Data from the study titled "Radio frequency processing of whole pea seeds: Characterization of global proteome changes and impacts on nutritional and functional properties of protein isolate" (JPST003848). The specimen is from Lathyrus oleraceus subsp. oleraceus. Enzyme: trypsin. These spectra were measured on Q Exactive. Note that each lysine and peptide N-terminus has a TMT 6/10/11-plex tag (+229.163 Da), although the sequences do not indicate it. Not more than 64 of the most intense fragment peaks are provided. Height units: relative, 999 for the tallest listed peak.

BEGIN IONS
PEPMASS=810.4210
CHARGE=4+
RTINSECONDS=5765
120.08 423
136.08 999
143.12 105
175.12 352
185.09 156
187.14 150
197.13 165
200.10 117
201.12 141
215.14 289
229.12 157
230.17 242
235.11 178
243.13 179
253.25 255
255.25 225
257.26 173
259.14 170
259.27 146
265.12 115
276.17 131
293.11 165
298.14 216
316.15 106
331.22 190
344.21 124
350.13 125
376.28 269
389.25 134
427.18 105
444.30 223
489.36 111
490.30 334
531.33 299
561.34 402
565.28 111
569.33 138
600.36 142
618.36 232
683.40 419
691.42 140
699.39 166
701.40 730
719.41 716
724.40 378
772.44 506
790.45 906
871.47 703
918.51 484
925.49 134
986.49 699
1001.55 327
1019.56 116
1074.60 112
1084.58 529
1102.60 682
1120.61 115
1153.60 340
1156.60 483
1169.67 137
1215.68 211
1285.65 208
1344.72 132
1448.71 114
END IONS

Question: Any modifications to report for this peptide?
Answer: None.

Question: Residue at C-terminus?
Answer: R = arginine.

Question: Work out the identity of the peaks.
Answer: {"120.08": "imm F", "136.08": "imm Y", "175.12": "y1", "187.14": "internal TI-CO", "197.13": "internal TI-H2O", "200.10": "internal AQ", "201.12": "internal LS", "215.14": "internal TI", "229.12": "internal ID", "230.17": "cleaved tag", "235.11": "internal YA", "243.13": "internal IE", "259.14": "y2-NH3", "265.12": "internal YE-CO", "276.17": "y2", "293.11": "internal YE", "298.14": "internal IDS-H2O", "316.15": "internal IDS", "331.22": "b1", "350.13": "internal YEG", "389.25": "y3", "444.30": "b2", "490.30": "y4", "531.33": "b3", "561.34": "y5", "600.36": "b4-H2O", "618.36": "b4", "691.42": "a5", "701.40": "b5-H2O", "719.41": "b5", "724.40": "y6", "772.44": "b6-H2O", "790.45": "b6", "871.47": "y7", "918.51": "b7", "986.49": "y8", "1001.55": "b8-H2O", "1019.56": "b8", "1102.60": "b9-H2O", "1120.61": "b9", "1156.60": "y10", "1215.68": "b10-H2O", "1285.65": "y11", "1344.72": "b11-H2O", "1448.71": "y12"}

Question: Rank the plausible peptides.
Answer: TLSSTAQTTIEIDSLYEGIDFYATITR (99%)